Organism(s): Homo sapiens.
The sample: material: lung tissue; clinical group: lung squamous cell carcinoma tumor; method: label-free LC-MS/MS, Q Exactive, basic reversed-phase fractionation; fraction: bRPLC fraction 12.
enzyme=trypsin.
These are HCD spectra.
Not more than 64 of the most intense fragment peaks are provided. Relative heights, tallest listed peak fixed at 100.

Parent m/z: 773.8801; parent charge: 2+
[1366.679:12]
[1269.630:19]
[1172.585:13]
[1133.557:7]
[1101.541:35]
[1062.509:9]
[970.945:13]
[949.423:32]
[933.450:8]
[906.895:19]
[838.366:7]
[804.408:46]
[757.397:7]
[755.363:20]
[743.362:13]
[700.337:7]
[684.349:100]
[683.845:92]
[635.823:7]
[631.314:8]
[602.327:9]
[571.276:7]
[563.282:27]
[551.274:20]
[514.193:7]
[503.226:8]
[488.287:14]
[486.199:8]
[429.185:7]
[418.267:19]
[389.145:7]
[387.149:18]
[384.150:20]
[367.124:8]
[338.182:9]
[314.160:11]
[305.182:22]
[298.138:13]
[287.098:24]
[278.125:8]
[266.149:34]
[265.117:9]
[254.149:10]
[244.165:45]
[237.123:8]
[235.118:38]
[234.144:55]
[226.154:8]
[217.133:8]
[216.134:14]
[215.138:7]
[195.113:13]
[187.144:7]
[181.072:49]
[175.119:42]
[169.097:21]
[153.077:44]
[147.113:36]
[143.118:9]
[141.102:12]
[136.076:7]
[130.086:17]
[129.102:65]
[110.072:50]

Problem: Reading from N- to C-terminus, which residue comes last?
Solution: K, that is, lysine.

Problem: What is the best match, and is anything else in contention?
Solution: [+43.0058]-HPPAPAEPSSDLASK, firm

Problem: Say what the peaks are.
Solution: 684.349: y(14)++ iso1, 683.845: y(14)++, 129.102: y(1)-H2O, 234.144: y(2), 110.072: immonium H, 181.072: b(1), 804.408: y(8), 153.077: a(1), 147.113: y(1), 1101.541: y(11), 266.149: int(PPA), 563.282: int(PPAPAE), 305.182: y(3), 169.097: int(PA), 551.274: y(11)++, 418.267: y(4), 1269.630: y(13), 387.149: int(PSSD), 130.086: y(1)-NH3, 216.134: y(2)-H2O, 195.113: int(PP), 298.138: int(PAE), 1172.585: y(12), 1366.679: y(14), 141.102: int(PA-CO), 933.450: y(9), 278.125: b(2)

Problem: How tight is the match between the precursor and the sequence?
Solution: The computed m/z is 773.8784; the error is therefore +2.1 ppm.

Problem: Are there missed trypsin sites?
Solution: None were missed.

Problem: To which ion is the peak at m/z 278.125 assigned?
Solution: Identity of m/z 278.125: b(2) - the first 2 residues (HP), charge 1+.